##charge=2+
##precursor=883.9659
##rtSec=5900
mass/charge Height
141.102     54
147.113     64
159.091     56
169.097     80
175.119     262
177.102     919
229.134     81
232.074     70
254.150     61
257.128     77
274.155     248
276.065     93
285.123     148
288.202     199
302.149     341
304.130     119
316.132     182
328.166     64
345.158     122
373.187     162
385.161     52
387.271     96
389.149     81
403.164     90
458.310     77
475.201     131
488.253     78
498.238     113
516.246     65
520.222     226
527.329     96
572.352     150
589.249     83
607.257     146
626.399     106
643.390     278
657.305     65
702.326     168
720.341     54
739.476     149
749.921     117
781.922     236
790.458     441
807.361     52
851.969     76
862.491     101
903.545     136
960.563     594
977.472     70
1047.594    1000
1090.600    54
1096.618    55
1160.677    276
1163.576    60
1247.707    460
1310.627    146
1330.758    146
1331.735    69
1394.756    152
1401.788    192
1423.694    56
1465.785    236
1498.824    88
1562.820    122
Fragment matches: {"int PA-CO": 141.102, "int PA": 169.097, "y1": 175.119, "a1": 177.102, "a2": 274.155, "y2": 288.202, "b2": 302.149, "int PAM(+15.99)": 316.132, "b3": 373.187, "y3": 387.271, "int PAM(+15.99)S": 403.164, "y4": 458.310, "int PAM(+15.99)SL": 516.246, "b4": 520.222, "y5": 572.352, "b5-H2O": 589.249, "b5": 607.257, "y6": 643.390, "b6-H2O": 702.326, "b6": 720.341, "y15-CH4SO^2": 749.921, "y15^2": 781.922, "y7": 790.458, "b7": 807.361, "precursor-CH4SO^2": 851.969, "y8": 903.545, "y9": 960.563, "b9": 977.472, "y10": 1047.594, "y11": 1160.677, "y12": 1247.707, "y13": 1394.756, "y14-CH4SO": 1401.788, "y14": 1465.785, "y15": 1562.820}
Peptide candidates: {"(+57.02)-FPAM(+15.99)SLSGLFANAVLR": "75%"}

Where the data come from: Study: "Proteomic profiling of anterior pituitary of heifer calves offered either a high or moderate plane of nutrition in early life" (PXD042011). The biological source of the sample is Bos taurus. Sample conditions: material: anterior pituitary; time: 21 weeks of age. The peptides result from digestion with trypsin. The instrument was Q Exactive HF, and the fragmentation method was HCD.